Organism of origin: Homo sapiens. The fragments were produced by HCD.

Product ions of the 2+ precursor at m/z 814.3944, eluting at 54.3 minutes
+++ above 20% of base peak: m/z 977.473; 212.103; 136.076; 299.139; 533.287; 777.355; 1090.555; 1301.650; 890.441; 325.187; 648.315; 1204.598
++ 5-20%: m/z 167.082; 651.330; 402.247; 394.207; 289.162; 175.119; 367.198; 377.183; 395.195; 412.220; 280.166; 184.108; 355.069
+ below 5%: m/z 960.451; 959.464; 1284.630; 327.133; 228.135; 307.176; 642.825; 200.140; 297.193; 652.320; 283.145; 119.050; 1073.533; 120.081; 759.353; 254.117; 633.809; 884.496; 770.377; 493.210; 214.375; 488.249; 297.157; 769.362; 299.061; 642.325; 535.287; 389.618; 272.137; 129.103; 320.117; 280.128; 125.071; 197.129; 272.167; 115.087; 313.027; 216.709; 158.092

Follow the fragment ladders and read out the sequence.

Precursor (2+) at m/z 814.3944: neutral mass 1626.774 Da.

y series, reading in from the C-terminus, initial value water plus a proton (19.018):
y1 175.119: +156.101 = R
y2 289.162: +114.043 = N
y3 402.247: +113.085 = L/I
y4 533.287: +131.040 = M
y5 648.315: +115.028 = D
y6 777.355: +129.040 = E
y7 890.441: +113.086 = L/I
y8 977.473: +87.032 = S
y9 1090.555: +113.082 = L/I
y10 1204.598: +114.043 = N
y11 1301.650: +97.052 = P
Subtracting the last y ion from MH+: 326.13 = a gap consistent with Y + Y

That gives (326.13 Da)PNLSLEDMLNR; these steps do not settle the rest. Each L may be isoleucine.

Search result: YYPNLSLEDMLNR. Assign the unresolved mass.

Gap 326.13 -> YY (326.127)
Its calculated mass is 1626.771 Da, and the precursor gives 1626.774.

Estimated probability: 0.99
Explained peaks: y8 (977.473); PN internal (212.103); immonium Y (136.076); a2 (299.139); y4 (533.287); y6 (777.355); y9 (1090.555); y11 (1301.650); y7 (890.441); PNL internal (325.187); y5 (648.315); y10 (1204.598); y11++ (651.330); y3 (402.247); y2 (289.162); y1 (175.119); PNLS internal (412.220); PN-CO internal (184.108); y8-NH3 (960.451); y8-H2O (959.464); y11-NH3 (1284.630); b2 (327.133); NL internal (228.135); NL-CO internal (200.140); y9-NH3 (1073.533); YPNL internal (488.249); y11-H2O++ (642.325); y2-NH3 (272.137); y1-NH3 (158.092)